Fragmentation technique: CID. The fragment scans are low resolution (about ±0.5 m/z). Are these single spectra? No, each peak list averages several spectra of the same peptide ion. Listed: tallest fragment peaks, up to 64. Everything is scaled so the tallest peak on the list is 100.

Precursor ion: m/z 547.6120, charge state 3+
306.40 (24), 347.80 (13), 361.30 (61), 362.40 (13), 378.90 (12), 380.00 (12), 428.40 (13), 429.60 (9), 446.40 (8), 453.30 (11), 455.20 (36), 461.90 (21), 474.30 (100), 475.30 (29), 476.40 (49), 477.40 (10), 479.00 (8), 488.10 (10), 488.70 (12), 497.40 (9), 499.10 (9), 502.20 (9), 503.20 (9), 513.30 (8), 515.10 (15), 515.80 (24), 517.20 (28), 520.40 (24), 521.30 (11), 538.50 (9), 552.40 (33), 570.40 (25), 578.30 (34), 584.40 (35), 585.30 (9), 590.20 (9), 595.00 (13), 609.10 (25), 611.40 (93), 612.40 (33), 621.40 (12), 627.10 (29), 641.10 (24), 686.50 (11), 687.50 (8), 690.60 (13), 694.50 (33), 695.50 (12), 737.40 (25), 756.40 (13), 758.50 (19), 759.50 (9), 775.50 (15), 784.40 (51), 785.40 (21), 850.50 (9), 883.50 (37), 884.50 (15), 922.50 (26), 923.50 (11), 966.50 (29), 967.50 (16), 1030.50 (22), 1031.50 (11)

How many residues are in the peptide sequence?
Residues: 13.

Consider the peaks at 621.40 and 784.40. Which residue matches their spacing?
The gap is 163.00, which matches tyrosine (Y), residue mass 163.06.

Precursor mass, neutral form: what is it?
1639.814 Da; that is (m/z − 1.00728) times 3.

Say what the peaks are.
y3 +VSR: 361.30
y4 +L: 474.30
y5 +H: 611.40
y5^2+: 306.40
y6 +M[Oxidation]: 758.50
y11^3+: 476.40
b5: 621.40
b6 +Y: 784.40
b7 +V: 883.50
b8 +M[Oxidation]: 1030.50
b8^2+: 515.80
b9^2+ +H: 584.40
b10^2+ +L: 641.10
b11^2+ +V: 690.60
y3 M+1: 362.40
y4 M+1: 475.30
y5 M+1: 612.40
y6 M+1: 759.50
b6 M+1: 785.40
b7 M+1: 884.50
b8 M+1: 1031.50

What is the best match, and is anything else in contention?
VDRYSYVM[Oxidation]HLVSR
Confidence: firm

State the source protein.
Anthranilate synthase component 1 (trpE, P00895), residues 390 to 402.

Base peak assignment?
m/z 474.30 represents y4, namely the last 4 residues (LVSR), charge 1+.